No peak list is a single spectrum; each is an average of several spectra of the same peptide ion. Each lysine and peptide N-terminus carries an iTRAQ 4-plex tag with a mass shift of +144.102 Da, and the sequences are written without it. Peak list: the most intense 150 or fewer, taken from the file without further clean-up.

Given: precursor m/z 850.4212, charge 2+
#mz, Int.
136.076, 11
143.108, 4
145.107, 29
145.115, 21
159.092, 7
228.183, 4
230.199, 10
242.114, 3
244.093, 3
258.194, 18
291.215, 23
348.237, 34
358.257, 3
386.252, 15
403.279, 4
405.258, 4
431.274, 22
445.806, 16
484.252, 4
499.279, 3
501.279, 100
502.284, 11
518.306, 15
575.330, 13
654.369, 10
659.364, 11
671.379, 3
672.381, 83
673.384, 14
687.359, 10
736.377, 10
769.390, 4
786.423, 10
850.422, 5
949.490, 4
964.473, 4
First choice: LQDWYNPGSM[+15.9949]GK
Chance of being right: 0.99
Calculated monoisotopic mass: 1698.8279 Da
Bond coverage: 7 of 11
Taxon: Arabidopsis thaliana
Peaks accounted for:
  291.215 y(1)+
  348.237 y(2)+
  736.377 y(6)+
  258.194 b(1)+
  386.252 b(2)+
  501.279 b(3)+
  687.359 b(4)+
  964.473 b(6)+
  431.274 y(3)-CH4SO+
  518.306 y(4)-CH4SO+
  575.330 y(5)-CH4SO+
  672.381 y(6)-CH4SO+
  786.423 y(7)-CH4SO+
  949.490 y(8)-CH4SO+
  484.252 b(3)-NH3+
  230.199 a(1)+
  358.257 a(2)+
  659.364 a(4)+
  850.422 p++
  242.114 internal-PGS
  244.093 internal-QD
  136.076 imm. Y
  159.092 imm. W
  145.107 intact tag
  502.284 b(3)+ M+1
  673.384 y(6)-CH4SO+ M+1

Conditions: The sample was obtained from Arabidopsis thaliana. The data were collected using HCD fragmentation.